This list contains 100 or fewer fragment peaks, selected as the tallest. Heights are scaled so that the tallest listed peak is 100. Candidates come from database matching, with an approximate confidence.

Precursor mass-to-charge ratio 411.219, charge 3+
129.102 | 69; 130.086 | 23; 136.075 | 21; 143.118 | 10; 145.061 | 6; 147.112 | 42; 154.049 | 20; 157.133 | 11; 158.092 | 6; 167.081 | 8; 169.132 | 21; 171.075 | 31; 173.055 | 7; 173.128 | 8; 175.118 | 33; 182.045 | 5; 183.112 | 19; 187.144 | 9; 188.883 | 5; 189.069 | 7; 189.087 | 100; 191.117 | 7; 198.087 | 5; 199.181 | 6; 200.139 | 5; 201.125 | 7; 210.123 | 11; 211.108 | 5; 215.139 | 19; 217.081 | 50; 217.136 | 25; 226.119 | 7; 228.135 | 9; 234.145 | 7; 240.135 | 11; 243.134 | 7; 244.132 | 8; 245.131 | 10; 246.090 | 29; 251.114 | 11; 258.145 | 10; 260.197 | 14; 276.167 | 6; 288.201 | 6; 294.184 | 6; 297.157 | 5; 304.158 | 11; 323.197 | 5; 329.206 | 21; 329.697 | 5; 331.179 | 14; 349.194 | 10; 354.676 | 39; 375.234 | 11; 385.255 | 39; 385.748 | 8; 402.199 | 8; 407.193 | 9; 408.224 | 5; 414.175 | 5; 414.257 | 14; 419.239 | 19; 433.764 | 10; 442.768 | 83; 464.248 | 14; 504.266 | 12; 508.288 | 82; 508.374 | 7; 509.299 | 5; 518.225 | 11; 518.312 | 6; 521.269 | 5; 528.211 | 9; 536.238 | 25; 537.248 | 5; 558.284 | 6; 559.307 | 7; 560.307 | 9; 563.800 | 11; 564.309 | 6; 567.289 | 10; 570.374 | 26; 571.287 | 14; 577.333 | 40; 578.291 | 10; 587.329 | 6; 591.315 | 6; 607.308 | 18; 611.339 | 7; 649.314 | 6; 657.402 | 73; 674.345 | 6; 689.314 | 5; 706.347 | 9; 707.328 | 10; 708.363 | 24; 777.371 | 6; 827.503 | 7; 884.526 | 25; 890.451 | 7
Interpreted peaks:
mz,ion
158.092,y1-NH3
175.118,y1
189.087,a2
217.081,b2
228.135,int GGL
240.135,int GLS-H2O
246.090,int MGG
258.145,int GLS
288.201,y2
329.206,y6^2+
385.255,y3
385.748,y7^2+
414.257,y8^2+
433.764,y9-H2O^2+
442.768,y9^2+
508.288,y10^2+
563.800,y11-H2O^2+
570.374,y5
657.402,y6
827.503,y8
884.526,y9
Potential peptides:
* SEMGGLSGKPLR - very high
Modified residues: none; Molecular formula: C51H90N16O17S; Calculated monoisotopic mass: 1230.6391 Da; Share of listed intensity explained: 41%; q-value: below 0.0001; Organism: Cricetulus griseus; Observed mass: 1230.635 Da

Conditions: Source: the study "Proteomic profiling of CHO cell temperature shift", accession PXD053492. organism=Cricetulus griseus. The sample: strain: CHO-K1 (monoclonal antibody producing); material: cells; medium: SFM-II; treatment: temperature shift to 31 °C. Proteins were cut into peptides with trypsin. Instrument: Orbitrap Eclipse; fragmentation: HCD.